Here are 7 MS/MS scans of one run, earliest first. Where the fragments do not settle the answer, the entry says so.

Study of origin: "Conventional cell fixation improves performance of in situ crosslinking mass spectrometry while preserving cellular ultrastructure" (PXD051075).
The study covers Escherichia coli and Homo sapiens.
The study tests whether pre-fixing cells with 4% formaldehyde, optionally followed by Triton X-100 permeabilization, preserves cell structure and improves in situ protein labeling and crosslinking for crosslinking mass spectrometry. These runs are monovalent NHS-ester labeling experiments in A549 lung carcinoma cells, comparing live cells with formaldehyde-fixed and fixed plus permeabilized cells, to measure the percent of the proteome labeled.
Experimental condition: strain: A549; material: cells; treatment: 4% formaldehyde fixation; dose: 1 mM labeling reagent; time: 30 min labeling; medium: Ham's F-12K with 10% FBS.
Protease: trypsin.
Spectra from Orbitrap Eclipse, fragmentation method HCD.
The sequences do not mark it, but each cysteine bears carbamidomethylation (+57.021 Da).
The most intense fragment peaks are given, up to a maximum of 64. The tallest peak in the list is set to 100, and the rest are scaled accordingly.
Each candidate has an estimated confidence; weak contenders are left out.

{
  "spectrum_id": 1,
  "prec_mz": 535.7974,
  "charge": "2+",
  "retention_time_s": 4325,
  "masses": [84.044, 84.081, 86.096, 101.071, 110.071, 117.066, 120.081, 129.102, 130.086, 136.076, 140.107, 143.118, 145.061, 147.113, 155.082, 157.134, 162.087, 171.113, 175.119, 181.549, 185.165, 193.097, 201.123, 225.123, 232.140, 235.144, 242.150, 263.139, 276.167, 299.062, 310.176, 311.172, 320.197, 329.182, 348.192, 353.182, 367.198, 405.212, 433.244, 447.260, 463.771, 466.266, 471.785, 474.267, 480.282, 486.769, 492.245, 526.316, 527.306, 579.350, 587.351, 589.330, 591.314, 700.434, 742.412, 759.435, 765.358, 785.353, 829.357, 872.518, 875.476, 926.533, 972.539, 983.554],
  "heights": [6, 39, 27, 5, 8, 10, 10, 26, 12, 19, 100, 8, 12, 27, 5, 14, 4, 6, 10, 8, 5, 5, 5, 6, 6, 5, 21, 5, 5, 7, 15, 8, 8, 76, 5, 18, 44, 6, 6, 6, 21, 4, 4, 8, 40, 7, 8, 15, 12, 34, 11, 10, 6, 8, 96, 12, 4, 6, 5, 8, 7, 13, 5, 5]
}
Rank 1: SGK[+56.0262]YVLGYK, high, 90%
Modifications: propionylation on K3 | Matched intensity: 64% | Protein's organism: Homo sapiens
Fragment ions:
147.113 y1
310.176 y2
367.198 y3
480.282 y4
579.350 y5
742.412 y6
926.533 y7
463.771 y7^2+
983.554 y8
145.061 b2
329.182 b3
492.245 b4
591.314 b5
129.102 y1-H2O
130.086 y1-NH3
311.172 b3-H2O
117.066 a2
143.118 int. LG-CO
171.113 int. LG
235.144 int. YV-CO
242.150 int. GK[+56.0262]
263.139 int. YV
320.197 int. K[+56.0262]Y-CO
348.192 int. K[+56.0262]Y
405.212 int. GK[+56.0262]Y
433.244 int. YVLG
447.260 int. K[+56.0262]YV
84.081 immonium K-NH3
86.096 immonium L/I
136.076 immonium Y

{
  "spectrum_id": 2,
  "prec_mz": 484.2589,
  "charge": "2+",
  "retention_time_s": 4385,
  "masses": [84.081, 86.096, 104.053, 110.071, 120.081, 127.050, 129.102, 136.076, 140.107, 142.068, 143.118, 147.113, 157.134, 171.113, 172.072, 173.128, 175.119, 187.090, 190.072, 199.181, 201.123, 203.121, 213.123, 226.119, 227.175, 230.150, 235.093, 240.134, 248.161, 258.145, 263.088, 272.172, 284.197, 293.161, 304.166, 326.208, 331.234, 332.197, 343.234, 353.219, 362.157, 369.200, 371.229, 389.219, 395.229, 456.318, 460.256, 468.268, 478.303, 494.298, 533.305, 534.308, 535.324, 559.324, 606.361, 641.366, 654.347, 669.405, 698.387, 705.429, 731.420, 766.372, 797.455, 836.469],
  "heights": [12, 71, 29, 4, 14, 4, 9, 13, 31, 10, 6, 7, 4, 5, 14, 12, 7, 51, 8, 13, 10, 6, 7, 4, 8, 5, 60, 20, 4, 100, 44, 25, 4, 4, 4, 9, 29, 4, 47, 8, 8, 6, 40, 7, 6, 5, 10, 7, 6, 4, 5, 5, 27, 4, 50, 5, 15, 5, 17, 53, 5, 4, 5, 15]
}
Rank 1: MMVAGFK[+56.0262]K, high, 90%
Modifications: propionylation on K7 | Matched intensity: 37% | Protein's organism: Homo sapiens
Fragment ions:
147.113 y1
331.234 y2
478.303 y3
535.324 y4
606.361 y5
705.429 y6
353.219 y6^2+
836.469 y7
263.088 b2
362.157 b3
129.102 y1-H2O
235.093 a2
389.219 int. GFK[+56.0262]
460.256 int. AGFK[+56.0262]
84.081 immonium K-NH3
104.053 immonium M
120.081 immonium F

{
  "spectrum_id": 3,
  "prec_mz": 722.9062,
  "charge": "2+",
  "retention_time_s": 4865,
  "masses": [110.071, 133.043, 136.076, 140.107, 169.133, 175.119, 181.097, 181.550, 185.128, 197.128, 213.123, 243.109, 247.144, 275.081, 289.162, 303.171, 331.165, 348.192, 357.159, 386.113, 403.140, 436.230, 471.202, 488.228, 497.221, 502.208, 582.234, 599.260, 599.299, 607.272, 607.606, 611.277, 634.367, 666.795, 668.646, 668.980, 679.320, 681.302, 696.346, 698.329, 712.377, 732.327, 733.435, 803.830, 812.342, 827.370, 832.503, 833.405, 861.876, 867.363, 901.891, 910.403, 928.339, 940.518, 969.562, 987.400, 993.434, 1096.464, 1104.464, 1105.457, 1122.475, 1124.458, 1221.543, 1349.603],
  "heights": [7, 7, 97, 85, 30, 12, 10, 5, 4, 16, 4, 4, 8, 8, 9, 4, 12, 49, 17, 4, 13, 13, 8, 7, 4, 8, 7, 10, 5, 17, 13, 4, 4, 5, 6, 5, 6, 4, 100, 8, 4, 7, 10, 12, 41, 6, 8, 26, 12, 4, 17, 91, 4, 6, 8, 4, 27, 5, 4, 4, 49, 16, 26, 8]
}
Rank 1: FSGK[+56.0262]HVVFIAQR, very low, 25%
Fragment ions:
175.119 y1
634.367 y5
733.435 y6
832.503 y7
969.562 y8
712.377 b6
110.071 immonium H

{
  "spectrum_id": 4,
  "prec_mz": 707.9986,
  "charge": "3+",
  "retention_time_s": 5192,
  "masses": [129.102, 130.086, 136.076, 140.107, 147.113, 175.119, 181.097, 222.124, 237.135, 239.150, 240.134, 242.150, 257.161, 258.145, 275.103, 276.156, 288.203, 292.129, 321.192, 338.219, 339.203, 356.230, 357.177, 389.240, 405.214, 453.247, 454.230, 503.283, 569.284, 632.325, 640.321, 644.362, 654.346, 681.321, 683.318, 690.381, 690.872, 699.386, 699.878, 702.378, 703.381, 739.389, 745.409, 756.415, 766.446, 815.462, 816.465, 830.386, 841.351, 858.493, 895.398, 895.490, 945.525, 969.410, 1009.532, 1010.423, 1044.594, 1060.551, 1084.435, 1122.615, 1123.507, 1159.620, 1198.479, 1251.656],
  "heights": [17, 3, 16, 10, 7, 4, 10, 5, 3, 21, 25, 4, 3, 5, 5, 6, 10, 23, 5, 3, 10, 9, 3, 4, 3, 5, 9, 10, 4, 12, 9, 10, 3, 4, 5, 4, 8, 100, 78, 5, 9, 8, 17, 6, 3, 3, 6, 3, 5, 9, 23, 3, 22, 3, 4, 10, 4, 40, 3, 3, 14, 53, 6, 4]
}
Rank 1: HVFGQAVK[+56.0262]NDQCYDDIR selected as M+1, low, 40%
Fragment ions:
175.119 y1
288.203 y2
681.321 y5
841.351 y6
969.410 y7
1084.435 y8
1198.479 y9
237.135 b2
569.284 b5
640.321 b6
739.389 b7
136.076 immonium Y

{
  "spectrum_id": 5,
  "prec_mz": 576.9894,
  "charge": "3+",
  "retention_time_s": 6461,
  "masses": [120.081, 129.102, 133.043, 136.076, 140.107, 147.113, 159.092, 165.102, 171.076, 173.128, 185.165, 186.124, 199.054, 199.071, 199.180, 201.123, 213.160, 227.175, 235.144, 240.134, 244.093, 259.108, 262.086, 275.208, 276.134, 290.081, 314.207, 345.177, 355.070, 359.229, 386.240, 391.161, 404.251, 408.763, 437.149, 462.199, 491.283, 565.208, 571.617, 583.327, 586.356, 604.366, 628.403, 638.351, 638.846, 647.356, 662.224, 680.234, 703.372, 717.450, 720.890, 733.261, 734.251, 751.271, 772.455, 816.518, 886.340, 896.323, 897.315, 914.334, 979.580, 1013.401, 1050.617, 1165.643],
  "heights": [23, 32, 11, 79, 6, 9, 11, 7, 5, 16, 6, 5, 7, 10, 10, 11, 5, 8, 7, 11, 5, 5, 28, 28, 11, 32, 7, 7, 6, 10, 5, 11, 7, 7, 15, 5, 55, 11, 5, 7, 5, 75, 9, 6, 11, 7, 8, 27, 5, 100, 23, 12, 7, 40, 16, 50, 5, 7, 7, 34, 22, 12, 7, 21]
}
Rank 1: TVIIEQSWGSPK[+56.0262]VTK, very low, 35%; else TVIIEQSWGSPKVTK[+56.0262], very low, 5%
The peaks do not settle the modification site.
Fragment ions for the leading candidate:
147.113 y1
628.403 y5
772.455 y7
201.123 b2
314.207 b3
129.102 y1-H2O
173.128 a2
159.092 immonium W

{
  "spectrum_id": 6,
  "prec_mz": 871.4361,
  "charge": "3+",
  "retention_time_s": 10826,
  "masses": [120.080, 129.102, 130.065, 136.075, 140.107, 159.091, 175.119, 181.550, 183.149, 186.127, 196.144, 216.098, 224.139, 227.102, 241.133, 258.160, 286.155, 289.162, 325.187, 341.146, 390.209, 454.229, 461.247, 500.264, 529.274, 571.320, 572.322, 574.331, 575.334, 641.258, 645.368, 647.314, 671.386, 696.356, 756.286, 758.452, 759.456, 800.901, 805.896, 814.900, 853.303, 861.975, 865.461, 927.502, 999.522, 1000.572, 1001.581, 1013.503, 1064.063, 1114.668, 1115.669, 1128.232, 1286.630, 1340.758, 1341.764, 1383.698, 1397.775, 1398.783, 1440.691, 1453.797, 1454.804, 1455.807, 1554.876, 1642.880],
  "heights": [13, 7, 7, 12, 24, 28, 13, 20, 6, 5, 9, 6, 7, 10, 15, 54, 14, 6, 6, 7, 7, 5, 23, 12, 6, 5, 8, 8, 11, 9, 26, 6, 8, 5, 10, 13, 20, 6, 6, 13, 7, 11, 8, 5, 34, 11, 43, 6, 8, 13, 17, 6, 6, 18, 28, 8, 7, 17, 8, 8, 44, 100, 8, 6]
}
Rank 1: ETPLPIDPSMFPTWPAK[+56.0262]SEQQR selected as M+1, low, 40%
Fragment ions:
175.119 y1
647.314 y5
999.522 y8
500.264 y8^2+
1383.698 y11
120.080 immonium F
159.091 immonium W

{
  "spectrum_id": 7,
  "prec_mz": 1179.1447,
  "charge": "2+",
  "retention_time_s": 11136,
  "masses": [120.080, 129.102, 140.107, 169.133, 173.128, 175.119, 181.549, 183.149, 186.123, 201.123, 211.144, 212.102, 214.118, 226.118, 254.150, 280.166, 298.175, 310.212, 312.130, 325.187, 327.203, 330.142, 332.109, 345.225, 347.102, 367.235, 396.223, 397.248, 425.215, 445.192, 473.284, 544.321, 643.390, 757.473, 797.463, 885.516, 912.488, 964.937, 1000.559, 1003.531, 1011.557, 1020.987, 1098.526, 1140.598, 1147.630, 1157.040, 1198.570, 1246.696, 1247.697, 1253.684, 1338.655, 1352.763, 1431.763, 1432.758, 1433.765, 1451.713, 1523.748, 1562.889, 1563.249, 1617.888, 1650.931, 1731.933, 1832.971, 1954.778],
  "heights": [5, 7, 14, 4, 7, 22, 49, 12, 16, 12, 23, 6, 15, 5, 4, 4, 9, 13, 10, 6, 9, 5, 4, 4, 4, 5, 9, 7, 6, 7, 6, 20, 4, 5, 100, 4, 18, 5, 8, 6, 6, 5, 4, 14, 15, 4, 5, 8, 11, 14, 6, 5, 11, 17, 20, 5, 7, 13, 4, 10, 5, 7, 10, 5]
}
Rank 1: NVLSLTNK[+56.0262]GEVFNELVGK[+56.0262]QR, very low, 35%
Fragment ions:
175.119 y1
544.321 y4
643.390 y5
885.516 y7
1431.763 y12
214.118 b2
327.203 b3
396.223 b4-H2O
186.123 a2
120.080 immonium F
1432.758 y12 isotope
1433.765 y12 2nd isotope